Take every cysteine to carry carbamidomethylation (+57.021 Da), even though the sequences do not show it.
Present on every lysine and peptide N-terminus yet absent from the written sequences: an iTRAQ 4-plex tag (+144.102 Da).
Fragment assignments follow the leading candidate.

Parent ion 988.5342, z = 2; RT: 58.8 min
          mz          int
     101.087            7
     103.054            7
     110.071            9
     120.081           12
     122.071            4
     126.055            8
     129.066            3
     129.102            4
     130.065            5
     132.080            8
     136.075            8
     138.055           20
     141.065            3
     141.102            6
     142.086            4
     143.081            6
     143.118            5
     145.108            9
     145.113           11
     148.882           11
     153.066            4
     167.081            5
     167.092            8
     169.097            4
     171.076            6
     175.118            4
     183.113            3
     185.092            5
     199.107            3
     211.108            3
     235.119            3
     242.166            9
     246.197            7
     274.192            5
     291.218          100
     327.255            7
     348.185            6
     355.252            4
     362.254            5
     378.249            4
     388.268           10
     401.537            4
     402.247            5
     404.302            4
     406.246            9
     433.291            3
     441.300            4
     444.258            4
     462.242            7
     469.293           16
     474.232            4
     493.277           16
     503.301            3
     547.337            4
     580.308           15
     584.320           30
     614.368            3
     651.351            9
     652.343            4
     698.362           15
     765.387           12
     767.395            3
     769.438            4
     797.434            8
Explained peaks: b1 (242.166) | y1-NH3 (274.192) | y1 (291.218) | a2 (327.255) | b2 (355.252) | y2 (406.246) | a3 (441.300) | b3 (469.293) | y3 (493.277) | y4 (580.308) | b4 (584.320) | y5 (651.351) | b5 (698.362) | y6 (765.387) | a6 (769.438) | b6 (797.434)
Leading candidate: PLNDNVTSLLNASSDK [firm, 99%]
PTMs: only the fixed ones | Precursor mass error: +3.7 ppm | Intensity explained: 49% | Bond coverage: 12 of 15 | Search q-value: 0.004 | From protein: Myosin-11 (MYH11, P35749) | Residues: 598-613 | Species: Homo sapiens | Measured neutral mass: 1975.054 Da | Termini: one end was not made by the enzyme | Order not fixed by the main ion series: T7-L10

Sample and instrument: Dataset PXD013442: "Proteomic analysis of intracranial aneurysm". Sample source (organism): Homo sapiens. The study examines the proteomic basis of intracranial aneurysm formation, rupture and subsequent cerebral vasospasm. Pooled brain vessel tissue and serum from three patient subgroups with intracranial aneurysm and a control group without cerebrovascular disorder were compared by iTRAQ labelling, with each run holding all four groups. Recorded for this sample: material: brain vessel tissue; groups in itraq mix: control and three intracranial aneurysm subgroups (pooled). Peptides were generated by digestion with trypsin. Instrument and fragmentation method: LTQ Orbitrap, HCD.